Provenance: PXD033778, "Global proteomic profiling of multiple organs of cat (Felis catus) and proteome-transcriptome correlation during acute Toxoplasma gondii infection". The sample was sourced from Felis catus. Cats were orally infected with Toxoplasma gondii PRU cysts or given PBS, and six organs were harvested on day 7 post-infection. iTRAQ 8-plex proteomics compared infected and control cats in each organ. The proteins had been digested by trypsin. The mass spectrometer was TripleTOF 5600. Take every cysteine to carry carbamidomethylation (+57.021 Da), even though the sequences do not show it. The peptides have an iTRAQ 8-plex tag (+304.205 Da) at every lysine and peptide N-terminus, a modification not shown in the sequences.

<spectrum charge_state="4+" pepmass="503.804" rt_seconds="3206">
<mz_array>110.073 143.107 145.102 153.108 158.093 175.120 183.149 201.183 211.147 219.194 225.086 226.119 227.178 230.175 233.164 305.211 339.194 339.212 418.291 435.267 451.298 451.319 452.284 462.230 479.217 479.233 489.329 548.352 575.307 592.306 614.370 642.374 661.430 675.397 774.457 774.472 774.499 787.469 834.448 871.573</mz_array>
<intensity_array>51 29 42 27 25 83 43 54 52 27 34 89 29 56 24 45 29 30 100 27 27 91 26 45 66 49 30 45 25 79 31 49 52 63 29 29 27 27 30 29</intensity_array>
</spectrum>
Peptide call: IAEGVPQLLIVLTADR (99%)
Molecular formula: C84[13C]7H158N23[15N]O26
Theoretical neutral mass: 2011.1984 Da
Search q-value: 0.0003
Organism: Felis catus
Order taken from the database: E3-G4, P6-L9, I10-V11, T13-D15
Annotation:
mz,ion
158.093,y1-NH3
175.120,y1
305.211,whole tag
418.291,b1
452.284,internal-PQLL
462.230,y4
489.329,b2
575.307,y5
675.397,b4
774.472,b5
787.469,y7